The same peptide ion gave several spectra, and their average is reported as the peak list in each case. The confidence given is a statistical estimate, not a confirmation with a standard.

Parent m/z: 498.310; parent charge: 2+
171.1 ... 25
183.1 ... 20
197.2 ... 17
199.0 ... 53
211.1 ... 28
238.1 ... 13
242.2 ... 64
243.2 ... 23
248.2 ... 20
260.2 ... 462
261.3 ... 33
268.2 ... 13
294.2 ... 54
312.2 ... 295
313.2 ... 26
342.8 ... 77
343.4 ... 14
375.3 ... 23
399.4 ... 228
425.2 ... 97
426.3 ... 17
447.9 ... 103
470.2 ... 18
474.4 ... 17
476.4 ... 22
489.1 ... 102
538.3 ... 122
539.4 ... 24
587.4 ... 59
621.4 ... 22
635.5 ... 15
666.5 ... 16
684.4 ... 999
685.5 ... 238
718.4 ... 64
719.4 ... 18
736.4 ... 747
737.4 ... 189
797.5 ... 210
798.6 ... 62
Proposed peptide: TPLPIVDLK 99%
Molecular formula: C47H82N10O13 | Bond coverage: 6 of 8 | From protein: Fatty acid synthase subunit alpha (fas2, Q10289) | Residues: 1393-1401
Fragment assignments: 171.1: a2; 199.0: b2; 242.2: y2-H2O; 260.2: y2; 312.2: b3; 342.8: y6++; 375.3: y3; 399.4: y7++; 447.9: y8++; 489.1: p-H2O++; 587.4: y5; 621.4: b6; 684.4: y6; 685.5: y6 isotope; 718.4: b7-H2O; 736.4: b7; 737.4: b7 isotope; 797.5: y7; 798.6: y7 isotope

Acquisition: The biological source of the sample is Schizosaccharomyces pombe. Fragmentation | CID. MS2 resolution: low (0.5 m/z tolerance).